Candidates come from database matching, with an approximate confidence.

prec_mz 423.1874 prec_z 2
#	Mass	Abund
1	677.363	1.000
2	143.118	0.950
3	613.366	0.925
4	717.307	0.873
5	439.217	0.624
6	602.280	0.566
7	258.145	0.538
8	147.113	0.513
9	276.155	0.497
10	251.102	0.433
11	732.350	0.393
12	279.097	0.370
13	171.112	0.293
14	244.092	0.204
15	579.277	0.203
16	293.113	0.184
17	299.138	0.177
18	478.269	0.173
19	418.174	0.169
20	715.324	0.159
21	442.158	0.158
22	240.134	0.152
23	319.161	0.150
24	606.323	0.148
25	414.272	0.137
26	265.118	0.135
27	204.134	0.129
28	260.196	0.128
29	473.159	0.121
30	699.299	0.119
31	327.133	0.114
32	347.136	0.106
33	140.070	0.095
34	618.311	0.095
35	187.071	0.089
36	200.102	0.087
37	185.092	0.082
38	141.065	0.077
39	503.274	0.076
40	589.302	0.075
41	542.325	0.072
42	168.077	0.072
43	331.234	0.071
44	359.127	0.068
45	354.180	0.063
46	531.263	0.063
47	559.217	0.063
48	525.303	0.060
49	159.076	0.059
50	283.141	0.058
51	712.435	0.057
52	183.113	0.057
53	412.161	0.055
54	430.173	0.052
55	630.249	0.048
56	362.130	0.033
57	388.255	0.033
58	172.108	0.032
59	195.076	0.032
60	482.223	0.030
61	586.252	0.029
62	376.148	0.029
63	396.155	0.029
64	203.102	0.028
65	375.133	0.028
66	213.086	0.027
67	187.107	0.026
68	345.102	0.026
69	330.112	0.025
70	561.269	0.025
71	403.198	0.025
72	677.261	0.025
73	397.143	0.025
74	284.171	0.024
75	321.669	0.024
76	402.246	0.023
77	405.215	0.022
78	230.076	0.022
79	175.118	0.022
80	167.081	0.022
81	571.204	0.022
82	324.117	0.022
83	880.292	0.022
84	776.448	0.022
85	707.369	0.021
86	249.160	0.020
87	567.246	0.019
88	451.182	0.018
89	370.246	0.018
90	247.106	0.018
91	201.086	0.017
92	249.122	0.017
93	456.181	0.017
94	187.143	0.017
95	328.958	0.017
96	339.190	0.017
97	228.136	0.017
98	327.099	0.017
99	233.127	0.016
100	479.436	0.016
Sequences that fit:
* GADYYEK, 0.95
Modified residues: none
Calculated mass: 844.3603 Da
Intensity explained: 31%
Bond coverage: 5 of 6
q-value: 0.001
Protein: Adventurous gliding motility protein U (B9G79_14345, A0A1Z3NB59)
Neutral mass: 844.360 Da
Order not shown by the fragments: G1-A2
Annotated peaks: 717.31 = y5 | 439.22 = y3 | 602.28 = y4 | 258.15 = y2-H2O | 147.11 = y1 | 276.16 = y2 | 244.09 = b3 | 442.16 = DYY internal | 699.30 = y5-H2O | 571.20 = DYYE internal

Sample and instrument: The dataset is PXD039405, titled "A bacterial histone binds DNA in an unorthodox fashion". Conditions of this sample: organism: Bdellovibrio bacteriovorus; material: cells; extract: whole cell extract; method: Q Exactive, HCD, 120 min gradient. Proteolytic enzyme: trypsin. Fragmentation was carried out by HCD.